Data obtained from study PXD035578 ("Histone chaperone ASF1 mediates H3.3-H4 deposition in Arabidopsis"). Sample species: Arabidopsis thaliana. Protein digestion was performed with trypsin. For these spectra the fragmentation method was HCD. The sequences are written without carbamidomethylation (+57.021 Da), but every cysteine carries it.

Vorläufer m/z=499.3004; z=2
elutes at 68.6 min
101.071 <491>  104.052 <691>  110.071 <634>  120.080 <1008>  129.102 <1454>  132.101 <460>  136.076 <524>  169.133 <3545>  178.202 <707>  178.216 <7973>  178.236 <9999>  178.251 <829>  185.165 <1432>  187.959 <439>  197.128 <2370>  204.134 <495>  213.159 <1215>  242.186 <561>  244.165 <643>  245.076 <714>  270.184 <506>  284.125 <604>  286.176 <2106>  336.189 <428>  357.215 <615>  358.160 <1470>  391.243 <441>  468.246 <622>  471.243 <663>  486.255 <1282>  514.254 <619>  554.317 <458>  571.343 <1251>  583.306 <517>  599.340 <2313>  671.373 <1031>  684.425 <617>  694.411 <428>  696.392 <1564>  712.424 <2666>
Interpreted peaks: 712.424 = b6, 599.340 = b5, 286.176 = y3, 486.255 = b4, 571.343 = a5, 468.246 = b4-18, 684.425 = a6, 357.215 = b3, 242.186 = b2, 694.411 = b6-18
Assignment: LKDEIIPVA
Match probability: 99%
PTMs: none; Share of listed intensity explained: 22%; Specificity: one end was not made by the enzyme; Order taken from the database: L1-K2, P7-A9